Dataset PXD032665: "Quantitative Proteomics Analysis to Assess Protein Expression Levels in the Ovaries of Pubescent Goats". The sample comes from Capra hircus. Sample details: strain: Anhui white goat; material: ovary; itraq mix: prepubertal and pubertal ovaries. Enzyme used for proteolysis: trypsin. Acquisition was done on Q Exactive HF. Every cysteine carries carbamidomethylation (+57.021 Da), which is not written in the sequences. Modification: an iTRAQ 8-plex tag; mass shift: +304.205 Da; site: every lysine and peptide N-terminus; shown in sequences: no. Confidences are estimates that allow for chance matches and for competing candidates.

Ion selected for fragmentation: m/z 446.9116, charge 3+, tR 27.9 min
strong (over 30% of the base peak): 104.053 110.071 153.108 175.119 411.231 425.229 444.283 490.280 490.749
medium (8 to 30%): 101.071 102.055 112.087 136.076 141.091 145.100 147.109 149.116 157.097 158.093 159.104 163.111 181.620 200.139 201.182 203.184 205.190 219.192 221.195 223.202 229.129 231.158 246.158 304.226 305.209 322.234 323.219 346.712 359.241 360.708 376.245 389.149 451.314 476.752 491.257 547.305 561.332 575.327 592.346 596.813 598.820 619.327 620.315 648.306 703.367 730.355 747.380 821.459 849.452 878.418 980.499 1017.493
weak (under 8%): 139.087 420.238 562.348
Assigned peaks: 175.119: y1 | 246.158: y2 | 359.241: y3 | 490.280: y4 | 619.327: y5 | 747.380: y6 | 878.418: y7 | 231.158: b1^2+ | 592.346: b2 | 360.708: b3^2+ | 849.452: b4 | 425.229: b4^2+ | 980.499: b5 | 490.749: b5^2+ | 158.093: y1-NH3 | 229.129: y2-NH3 | 730.355: y6-NH3 | 575.327: b2-NH3 | 821.459: a4 | 389.149: internal-MQE | 101.071: Q immonium | 102.055: E immonium | 104.053: M immonium | 112.087: R-NH3 immonium | 305.209: cleaved tag
Top hit: RMQEMIAR
Assignment confidence: very strong
Runners-up: none in contention
Molecular formula: C48[13C]7H99N18[15N]O15S2
Precursor error: -6.3 ppm
Cleavages seen: 7 of 7
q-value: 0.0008
Protein match: Septin (SEPTIN2, A0A452G8J5)
Organism: Capra hircus
Observed mass: 1337.713 Da
Order not fixed by the main ion series: none